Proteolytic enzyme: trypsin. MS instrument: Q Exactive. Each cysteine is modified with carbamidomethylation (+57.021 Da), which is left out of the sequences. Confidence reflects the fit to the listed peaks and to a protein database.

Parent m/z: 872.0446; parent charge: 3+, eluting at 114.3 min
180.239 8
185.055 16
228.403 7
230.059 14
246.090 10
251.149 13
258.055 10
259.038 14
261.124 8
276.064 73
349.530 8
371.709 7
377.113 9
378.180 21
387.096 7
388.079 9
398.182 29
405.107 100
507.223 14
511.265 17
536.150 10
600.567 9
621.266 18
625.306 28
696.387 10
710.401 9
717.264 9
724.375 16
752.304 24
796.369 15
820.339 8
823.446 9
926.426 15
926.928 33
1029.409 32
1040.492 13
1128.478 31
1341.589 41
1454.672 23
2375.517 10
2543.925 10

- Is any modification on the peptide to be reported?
  None to report.

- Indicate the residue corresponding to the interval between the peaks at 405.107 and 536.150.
  Gap: 131.043 | Match: methionine (M) | Residue mass: 131.040

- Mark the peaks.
  405.107 is b3; 276.064 is b2; 1341.589 is y11; 926.928 is y15++ isotope; 1029.409 is y8; 1128.478 is y9; 398.182 is int PYH; 625.306 is int PYHIN; 752.304 is y6; 1454.672 is y12; 378.180 is y3; 621.266 is y5; 511.265 is int IPYH; 724.375 is int PYHINV; 796.369 is y13++; 926.426 is y15++; 507.223 is y4; 251.149 is int HI; 258.055 is b2-H2O; 536.150 is b4; 246.090 is int MN; 377.113 is a3; 261.124 is int PY; 387.096 is b3-H2O

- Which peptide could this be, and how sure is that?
  CDEMGGIPYHINVVNYMNECAK [99%]